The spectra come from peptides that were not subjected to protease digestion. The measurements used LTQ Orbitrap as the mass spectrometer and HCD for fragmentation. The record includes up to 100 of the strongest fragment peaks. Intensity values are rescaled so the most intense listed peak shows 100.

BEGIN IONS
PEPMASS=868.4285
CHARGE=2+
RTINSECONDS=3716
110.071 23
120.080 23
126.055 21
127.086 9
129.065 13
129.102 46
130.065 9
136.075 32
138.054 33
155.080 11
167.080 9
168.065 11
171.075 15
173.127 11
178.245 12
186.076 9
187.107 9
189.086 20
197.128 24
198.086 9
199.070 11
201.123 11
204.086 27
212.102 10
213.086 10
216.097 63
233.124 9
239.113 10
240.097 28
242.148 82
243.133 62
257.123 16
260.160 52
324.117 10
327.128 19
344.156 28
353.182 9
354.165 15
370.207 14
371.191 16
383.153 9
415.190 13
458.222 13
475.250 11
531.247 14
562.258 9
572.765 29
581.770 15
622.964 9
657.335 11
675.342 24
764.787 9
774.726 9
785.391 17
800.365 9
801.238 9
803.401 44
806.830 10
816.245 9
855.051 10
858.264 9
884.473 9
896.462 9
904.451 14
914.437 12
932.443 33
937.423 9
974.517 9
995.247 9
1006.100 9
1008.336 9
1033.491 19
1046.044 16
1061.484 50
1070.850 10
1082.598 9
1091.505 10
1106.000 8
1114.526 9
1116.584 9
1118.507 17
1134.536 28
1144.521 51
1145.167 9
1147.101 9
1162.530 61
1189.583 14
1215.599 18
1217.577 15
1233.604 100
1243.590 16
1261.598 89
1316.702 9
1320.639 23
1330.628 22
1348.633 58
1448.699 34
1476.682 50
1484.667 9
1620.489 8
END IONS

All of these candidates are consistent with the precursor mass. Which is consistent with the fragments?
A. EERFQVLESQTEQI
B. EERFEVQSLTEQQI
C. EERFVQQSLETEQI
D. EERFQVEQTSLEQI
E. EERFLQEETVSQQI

E - EERFLQEETVSQQI. Totals of matched b and y ions: 4 for A, 5 for B, 4 for C, 4 for D and 14 for E.

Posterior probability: 0.99
Peaks accounted for: 260.160 y2, 475.250 y4, 415.190 b3, 562.258 b4, 675.342 b5, 803.401 b6, 932.443 b7, 1061.484 b8, 531.247 b8²⁺, 1162.530 b9, 581.770 b9²⁺, 1261.598 b10, 1348.633 b11, 1476.682 b12, 242.148 y2-H2O, 243.133 y2-NH3, 370.207 y3-H2O, 371.191 y3-NH3, 458.222 y4-NH3, 657.335 b5-H2O, 785.391 b6-H2O, 914.437 b7-H2O, 1144.521 b9-H2O, 572.765 b9-H2O²⁺, 1243.590 b10-H2O, 1330.628 b11-H2O, 904.451 a7, 1033.491 a8, 1134.536 a9, 1233.604 a10, 1320.639 a11, 1448.699 a12, 344.156 int. SQQ, 120.080 F immonium